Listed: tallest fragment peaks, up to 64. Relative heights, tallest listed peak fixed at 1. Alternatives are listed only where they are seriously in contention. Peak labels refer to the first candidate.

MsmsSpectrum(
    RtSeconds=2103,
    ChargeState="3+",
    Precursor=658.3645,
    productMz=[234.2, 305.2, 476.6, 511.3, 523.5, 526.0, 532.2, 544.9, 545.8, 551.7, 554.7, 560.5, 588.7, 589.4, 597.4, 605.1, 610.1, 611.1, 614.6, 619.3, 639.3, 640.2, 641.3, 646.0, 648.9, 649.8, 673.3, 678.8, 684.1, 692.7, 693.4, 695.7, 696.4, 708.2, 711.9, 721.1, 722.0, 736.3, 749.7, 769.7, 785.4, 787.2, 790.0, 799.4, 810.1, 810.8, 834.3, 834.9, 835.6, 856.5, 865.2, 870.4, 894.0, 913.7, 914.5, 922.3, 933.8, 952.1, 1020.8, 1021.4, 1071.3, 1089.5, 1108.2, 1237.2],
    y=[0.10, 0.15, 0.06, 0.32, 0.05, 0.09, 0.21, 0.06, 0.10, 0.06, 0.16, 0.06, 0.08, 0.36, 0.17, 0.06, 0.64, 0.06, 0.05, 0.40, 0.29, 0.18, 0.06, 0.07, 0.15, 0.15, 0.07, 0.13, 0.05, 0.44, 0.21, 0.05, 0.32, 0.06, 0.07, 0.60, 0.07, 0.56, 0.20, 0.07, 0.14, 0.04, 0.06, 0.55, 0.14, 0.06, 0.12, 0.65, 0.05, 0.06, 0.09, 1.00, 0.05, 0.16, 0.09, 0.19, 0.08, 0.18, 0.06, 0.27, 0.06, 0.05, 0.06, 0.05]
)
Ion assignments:
  870.4 b18^2
  834.9 b17^2
  610.1 b12-H2O^2
  721.1 b14^2
  736.3 y8
  799.4 b16^2
  692.7 b13^2
  619.3 b12^2
  589.4 y7
  511.3 b10^2
  696.4 b7
  639.3 y13^2
  1021.4 b10
  532.2 y6
  749.7 b15^2
  922.3 b9
  597.4 b6
  554.7 b11^2
  913.7 b19^2 or y19-H2O^2
  305.2 y3
  545.8 b11-H2O^2
  234.2 y2
  865.2 y9
  526.0 y11^2
  476.6 y10^2
Matches:
1. KGVQAIVPEVSEFGGVAASK (0.99)
Molecular formula: C88H145N23O28
Mass error: +4.4 ppm
Explained intensity: 71%
Observed mass: 1972.072 Da

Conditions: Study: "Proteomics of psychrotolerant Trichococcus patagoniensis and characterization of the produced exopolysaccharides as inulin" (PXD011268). The sample was obtained from Trichococcus patagoniensis. Sample conditions: strain: DSM 18806T; material: cells; treatment: growth at 30 °C; extract: French press lysate, in-gel tryptic digest; fraction: gel slice d. For digestion, trypsin was used. Acquisition: CID on LTQ Orbitrap. Fragment masses are of low resolution, good to about 0.5 m/z.